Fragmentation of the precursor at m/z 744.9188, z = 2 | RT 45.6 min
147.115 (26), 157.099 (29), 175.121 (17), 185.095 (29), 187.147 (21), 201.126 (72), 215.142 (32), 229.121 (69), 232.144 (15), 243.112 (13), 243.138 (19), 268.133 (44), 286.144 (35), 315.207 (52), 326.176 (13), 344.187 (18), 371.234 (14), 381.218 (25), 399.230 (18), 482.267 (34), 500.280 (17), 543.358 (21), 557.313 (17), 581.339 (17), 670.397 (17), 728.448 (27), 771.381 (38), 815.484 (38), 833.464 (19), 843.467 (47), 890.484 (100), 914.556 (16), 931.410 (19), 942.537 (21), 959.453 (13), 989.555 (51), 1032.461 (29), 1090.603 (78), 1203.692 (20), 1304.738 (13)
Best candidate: SPTLTVGYLNQPAK
Certainty: 99%
Monoisotopic mass: 1487.7984 Da | Precursor mass error: +16.5 ppm | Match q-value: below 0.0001 | Observed mass: 1487.823 Da | Order not shown by the fragments: S1-P2, N10-Q11, P12-A13
Identified fragments: 147.115 y(1) | 157.099 a(2) | 185.095 b(2) | 187.147 internal TL-CO | 201.126 y(2)-NH3 | 215.142 internal TL | 243.112 internal NQ | 268.133 b(3)-H2O | 286.144 b(3) | 315.207 y(3) | 371.234 a(4) | 381.218 b(4)-H2O | 399.230 b(4) | 482.267 b(5)-H2O | 500.280 b(5) | 557.313 y(5) | 581.339 b(6)-H2O | 670.397 y(6) | 833.464 y(7) | 890.484 y(8) | 989.555 y(9) | 1090.603 y(10) | 1203.692 y(11) | 1304.738 y(12)

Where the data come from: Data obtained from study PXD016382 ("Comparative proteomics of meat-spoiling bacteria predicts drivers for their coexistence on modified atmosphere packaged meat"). Recorded for this sample: material: bacterial cells; medium: meat simulation medium; time: exponential growth phase. Protein digestion was performed with trypsin. Instrument: Q Exactive HF-X, HCD.